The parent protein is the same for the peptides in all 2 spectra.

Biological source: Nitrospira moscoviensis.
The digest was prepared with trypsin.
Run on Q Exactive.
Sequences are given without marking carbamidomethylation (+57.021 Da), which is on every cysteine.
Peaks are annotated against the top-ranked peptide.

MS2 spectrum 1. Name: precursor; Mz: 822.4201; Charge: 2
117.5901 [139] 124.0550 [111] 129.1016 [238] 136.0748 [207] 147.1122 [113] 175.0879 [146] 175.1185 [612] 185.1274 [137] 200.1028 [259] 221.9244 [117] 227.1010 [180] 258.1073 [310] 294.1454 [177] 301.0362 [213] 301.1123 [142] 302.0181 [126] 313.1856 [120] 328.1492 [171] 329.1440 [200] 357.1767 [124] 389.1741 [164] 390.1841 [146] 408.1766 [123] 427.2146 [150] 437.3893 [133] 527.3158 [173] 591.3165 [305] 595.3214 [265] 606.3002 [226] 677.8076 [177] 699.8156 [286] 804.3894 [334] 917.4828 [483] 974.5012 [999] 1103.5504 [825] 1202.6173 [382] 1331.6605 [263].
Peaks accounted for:
y9 974.50
y10 1103.55
y1 175.12
y8 917.48
y11 1202.62
internal QE 258.11
y12 1331.66
internal AQ 200.10
y5 606.30
internal AQE 329.14
b2 185.13
internal QEV 357.18
b3 313.19
Best hit: IAQEVEGPTICSLAR (99%)

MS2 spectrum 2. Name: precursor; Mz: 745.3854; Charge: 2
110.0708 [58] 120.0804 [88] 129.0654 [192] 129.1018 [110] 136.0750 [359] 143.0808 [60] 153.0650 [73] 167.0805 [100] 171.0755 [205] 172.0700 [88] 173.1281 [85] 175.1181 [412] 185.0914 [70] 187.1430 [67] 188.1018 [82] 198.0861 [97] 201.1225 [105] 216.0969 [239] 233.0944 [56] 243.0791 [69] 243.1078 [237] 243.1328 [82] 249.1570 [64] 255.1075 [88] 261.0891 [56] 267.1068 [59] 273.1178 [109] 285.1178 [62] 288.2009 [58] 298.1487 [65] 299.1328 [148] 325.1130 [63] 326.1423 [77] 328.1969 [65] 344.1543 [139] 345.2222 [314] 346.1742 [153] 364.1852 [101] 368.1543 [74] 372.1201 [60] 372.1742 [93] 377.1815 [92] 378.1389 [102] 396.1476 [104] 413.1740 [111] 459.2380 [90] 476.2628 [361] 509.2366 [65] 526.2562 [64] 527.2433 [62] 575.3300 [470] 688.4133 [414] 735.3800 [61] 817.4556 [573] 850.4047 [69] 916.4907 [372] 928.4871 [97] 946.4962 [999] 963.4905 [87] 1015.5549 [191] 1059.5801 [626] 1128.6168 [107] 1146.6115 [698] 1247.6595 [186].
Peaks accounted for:
y8 946.50
y10 1146.61
y9 1059.58
y7 817.46
y5 575.33
y6 688.41
y1 175.12
y4 476.26
y3 345.22
internal NT 216.10
b3 243.11
b2 129.07
y11 1247.66
b4 344.15
b5-H2O 413.17
internal GNT 273.12
internal SL 201.12
internal NT-H2O 198.09
y8-H2O 928.49
internal LEE 372.17
y4-NH3 459.24
internal GN 172.07
internal GNT-H2O 255.11
internal SL-CO 173.13
internal NT-CO 188.10
internal LE 243.13
b4-H2O 326.14
y3-NH3 328.20
b6-H2O 526.26
b6-NH3 527.24
y2 288.20
Best hit: AGNTSLEEIVMGLR (99%)

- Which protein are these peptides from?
  2-isopropylmalate synthase (leuA, A0A0K2G8K3).

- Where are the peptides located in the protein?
  IAQEVEGPTICSLAR (61-75), AGNTSLEEIVMGLR (236-249).

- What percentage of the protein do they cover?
  A total of 29 of 514 residues (6%).